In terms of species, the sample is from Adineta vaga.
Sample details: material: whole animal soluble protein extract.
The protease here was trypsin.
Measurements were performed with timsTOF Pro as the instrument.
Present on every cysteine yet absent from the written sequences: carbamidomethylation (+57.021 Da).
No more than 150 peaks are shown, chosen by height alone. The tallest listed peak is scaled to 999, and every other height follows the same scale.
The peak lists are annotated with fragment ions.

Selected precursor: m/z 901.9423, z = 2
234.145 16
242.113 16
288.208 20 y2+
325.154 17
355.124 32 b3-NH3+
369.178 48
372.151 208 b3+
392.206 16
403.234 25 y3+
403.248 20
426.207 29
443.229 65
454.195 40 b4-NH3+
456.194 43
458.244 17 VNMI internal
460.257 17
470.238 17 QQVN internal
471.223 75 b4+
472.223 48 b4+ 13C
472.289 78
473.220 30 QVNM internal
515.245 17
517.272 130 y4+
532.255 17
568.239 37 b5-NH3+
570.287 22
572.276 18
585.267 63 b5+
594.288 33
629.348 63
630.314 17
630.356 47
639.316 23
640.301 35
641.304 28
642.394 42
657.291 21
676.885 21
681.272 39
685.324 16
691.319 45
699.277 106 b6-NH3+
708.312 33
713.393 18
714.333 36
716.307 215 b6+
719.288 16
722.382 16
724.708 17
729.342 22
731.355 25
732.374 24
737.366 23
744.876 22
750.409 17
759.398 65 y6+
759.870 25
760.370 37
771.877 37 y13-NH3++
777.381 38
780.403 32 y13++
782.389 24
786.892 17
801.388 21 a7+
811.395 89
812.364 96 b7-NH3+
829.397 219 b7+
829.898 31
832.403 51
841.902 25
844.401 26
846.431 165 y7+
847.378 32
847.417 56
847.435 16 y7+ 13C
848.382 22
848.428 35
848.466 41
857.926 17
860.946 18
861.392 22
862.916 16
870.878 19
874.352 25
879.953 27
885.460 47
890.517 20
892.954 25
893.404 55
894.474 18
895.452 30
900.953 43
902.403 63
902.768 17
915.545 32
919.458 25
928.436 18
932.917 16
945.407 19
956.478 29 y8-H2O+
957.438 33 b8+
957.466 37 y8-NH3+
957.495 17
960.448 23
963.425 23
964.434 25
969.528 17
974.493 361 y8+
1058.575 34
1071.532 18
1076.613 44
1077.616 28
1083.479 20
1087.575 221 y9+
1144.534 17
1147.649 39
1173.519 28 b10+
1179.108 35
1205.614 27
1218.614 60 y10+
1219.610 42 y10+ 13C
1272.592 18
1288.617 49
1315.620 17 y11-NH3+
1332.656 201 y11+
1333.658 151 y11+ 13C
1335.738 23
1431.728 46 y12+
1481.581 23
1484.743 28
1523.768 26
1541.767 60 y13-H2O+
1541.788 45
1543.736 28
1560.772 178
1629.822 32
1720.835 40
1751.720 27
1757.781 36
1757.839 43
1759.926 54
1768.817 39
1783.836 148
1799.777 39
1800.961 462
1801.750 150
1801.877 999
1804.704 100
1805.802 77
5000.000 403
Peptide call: DQQVNMIQSEINDLR
How sure: confident
PTMs: none
Molecular formula: C73H123N23O28S
Precursor mass error: +4.0 ppm
Share of listed intensity explained: 35%
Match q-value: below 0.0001
Precursor neutral mass: 1801.870 Da
Order taken from the database: D1-Q2, L14-R15
Likely co-fragmented peptide: INDQWAYTAVGIPVTR, 2+, precursor 902.48. Ions: y4+ 472.289, y6+ 642.394, y10+ 1076.613, y11+ 1147.649, b15+ 1629.822